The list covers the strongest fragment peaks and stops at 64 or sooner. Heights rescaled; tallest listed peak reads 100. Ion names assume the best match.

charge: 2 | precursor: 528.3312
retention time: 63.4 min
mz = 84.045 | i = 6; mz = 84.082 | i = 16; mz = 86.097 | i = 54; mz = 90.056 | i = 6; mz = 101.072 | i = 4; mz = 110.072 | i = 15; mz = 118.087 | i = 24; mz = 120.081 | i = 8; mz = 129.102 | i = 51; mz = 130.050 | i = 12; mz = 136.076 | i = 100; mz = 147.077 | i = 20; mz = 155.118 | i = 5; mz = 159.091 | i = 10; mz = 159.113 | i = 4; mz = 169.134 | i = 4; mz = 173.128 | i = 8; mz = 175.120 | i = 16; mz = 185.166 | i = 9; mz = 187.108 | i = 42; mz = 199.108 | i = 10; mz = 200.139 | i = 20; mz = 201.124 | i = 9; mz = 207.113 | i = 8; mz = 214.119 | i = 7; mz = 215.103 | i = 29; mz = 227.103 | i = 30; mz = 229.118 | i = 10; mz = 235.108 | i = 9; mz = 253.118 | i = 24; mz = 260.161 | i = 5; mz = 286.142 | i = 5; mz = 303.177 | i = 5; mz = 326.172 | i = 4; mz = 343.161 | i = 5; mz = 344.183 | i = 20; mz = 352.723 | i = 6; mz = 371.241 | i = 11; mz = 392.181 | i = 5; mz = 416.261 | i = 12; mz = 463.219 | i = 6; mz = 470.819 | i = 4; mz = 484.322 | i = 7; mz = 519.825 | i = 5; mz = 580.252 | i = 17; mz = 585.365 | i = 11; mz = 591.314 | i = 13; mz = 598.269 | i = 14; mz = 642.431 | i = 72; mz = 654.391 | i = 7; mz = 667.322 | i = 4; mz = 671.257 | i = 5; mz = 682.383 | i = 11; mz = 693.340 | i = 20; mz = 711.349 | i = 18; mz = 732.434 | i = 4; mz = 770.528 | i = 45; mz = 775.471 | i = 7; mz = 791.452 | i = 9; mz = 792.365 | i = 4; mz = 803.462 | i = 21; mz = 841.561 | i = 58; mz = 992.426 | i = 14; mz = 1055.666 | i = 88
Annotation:
84.05  imm Q-17
84.08  imm K-17
86.10  imm L/I
101.07  imm Q
175.12  y1
187.11  a2
199.11  b4-17^2+
215.10  b2
286.14  b3
303.18  y2
416.26  y3
470.82  y8^2+
519.83  precursor-17^2+
642.43  y5
770.53  y6
841.56  y7
1055.67  precursor
Candidate peptides: {"DVAKLLLQR": "99%"}
PTMs: none | Calculated mass: 1054.6499 Da | Error: -1.9 ppm | From protein: Ankyrin-2 (ANK2, Q01484) | Protein's organism: Homo sapiens | Residues whose order the peaks leave open: none

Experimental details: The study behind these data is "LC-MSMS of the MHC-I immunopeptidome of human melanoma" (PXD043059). Sampled organism(s): Homo sapiens. Recorded for this sample: extract: MHC class I immunoprecipitated peptides. A protease was not used on the sample before the peptides were measured. The instrument in this experiment was orbitrap.